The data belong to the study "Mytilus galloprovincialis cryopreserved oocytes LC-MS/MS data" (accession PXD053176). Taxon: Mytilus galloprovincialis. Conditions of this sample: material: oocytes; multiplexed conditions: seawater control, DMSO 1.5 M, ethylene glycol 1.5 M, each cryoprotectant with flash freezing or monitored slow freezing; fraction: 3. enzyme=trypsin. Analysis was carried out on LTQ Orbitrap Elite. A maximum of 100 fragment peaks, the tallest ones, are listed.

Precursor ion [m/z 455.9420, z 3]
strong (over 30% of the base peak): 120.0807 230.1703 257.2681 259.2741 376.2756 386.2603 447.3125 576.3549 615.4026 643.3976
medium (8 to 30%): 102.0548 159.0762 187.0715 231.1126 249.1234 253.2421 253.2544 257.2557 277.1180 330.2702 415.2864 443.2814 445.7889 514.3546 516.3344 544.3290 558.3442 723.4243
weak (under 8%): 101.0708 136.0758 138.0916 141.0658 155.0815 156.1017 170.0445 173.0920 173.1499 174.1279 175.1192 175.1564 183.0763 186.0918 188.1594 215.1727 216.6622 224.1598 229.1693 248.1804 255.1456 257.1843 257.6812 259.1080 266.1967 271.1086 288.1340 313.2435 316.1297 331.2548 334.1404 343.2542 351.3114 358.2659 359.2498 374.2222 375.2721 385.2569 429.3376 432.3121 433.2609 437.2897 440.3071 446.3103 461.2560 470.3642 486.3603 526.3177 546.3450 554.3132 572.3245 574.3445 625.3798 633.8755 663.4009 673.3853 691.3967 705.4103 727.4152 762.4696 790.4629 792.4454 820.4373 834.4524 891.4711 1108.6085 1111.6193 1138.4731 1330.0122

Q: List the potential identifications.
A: {"VK[TMT6plex]GEFEAK[TMT6plex]": "very high"}

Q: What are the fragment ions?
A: immonium E 102.05, immonium F 120.08, y2++ 224.16, b2++ 229.17, intact tag 230.17, b3++ 257.68, internal GEF-H2O 316.13, internal GEF 334.14, y1-H2O 358.27, y1-NH3 359.25, y1 376.28, a2 429.34, b2-NH3 440.31, y2 447.31, a3 486.36, b3 514.35, internal K[TMT6plex]GE-H2O 526.32, internal K[TMT6plex]GE 544.33, y3-H2O 558.34, y3 576.35, a4 615.40, y7++ 633.88, b4 643.40, internal K[TMT6plex]GEF 691.40, y4-H2O 705.41, y4 723.42, a5 762.47, b5 790.46, y5-H2O 834.45, y6-H2O 891.47

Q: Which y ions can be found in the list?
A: y1, y2, y3, y4 and y7.

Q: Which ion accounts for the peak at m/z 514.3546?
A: The peak at m/z 514.3546 is the ion b3, which here means the first 3 residues (VKG), charge 1+.

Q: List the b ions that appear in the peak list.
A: b2, b3, b4 and b5.

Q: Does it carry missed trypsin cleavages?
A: The sequence shows 1: after K2.